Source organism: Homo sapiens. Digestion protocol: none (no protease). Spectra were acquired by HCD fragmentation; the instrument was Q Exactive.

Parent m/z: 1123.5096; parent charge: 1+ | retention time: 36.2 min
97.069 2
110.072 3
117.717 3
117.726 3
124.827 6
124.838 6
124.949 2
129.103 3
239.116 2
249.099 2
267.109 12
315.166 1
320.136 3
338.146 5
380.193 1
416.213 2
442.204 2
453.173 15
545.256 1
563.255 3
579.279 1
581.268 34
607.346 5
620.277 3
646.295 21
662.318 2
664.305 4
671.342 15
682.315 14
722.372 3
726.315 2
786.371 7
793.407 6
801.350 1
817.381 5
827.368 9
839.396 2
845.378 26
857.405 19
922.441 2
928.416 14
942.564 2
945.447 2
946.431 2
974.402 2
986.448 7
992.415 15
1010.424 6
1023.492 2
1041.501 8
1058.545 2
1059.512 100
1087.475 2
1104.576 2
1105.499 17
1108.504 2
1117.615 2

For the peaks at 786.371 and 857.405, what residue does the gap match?
The observed gap, 71.034, agrees with the residue mass of alanine (A), 71.037.

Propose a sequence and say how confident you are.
{"HEADKTYM[Oxidation]L": "99%"}

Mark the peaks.
442.204 y3+; 671.342 y5+; 786.371 y6+; 857.405 y7+; 986.448 y8+; 267.109 b2+; 338.146 b3+; 453.173 b4+; 581.268 b5+; 682.315 b6+; 845.378 b7+; 992.415 b8+; 607.346 y5-CH4SO+; 722.372 y6-CH4SO+; 793.407 y7-CH4SO+; 839.396 y7-H2O+; 563.255 b5-H2O+; 664.305 b6-H2O+; 827.368 b7-H2O+; 928.416 b8-CH4SO+; 974.402 b8-H2O+; 239.116 a2+; 817.381 a7+; 1059.512 parent-CH4SO+; 1105.499 parent-H2O+; 315.166 int. ADK; 416.213 int. ADKT; 110.072 Imm-H

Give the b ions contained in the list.
b2, b3, b4, b5, b6, b7 and b8.